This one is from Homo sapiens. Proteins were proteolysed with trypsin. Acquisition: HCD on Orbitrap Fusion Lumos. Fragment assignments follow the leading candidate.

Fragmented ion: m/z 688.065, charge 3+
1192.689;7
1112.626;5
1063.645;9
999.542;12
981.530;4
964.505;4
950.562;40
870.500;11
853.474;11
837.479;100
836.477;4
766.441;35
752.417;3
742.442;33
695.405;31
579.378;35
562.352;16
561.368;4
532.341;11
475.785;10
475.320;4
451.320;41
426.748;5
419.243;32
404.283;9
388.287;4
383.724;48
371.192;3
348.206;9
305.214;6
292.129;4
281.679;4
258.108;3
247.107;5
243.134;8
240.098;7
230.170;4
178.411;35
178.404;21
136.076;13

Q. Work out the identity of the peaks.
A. {"451.320": "y1", "579.378": "y2", "742.442": "y3", "870.500": "y4", "999.542": "y5", "1112.626": "y6", "404.283": "b1", "475.320": "b2", "532.341": "b3", "695.405": "b4", "766.441": "b5", "837.479": "b6", "950.562": "b7", "1063.645": "b8", "1192.689": "b9", "561.368": "y2-H2O", "562.352": "y2-NH3", "281.679": "y2-NH3^2", "853.474": "y4-NH3", "981.530": "y5-H2O", "240.098": "EQ-H2O internal", "243.134": "LE internal", "258.108": "EQ internal", "292.129": "QY internal", "371.192": "LEQ internal", "136.076": "imm. Y", "305.214": "tag ion"}

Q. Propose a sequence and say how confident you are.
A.
#1 [TMTpro]-VAGYAALLEQYQK[TMTpro] (confidence 0.99)

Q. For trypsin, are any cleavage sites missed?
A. None.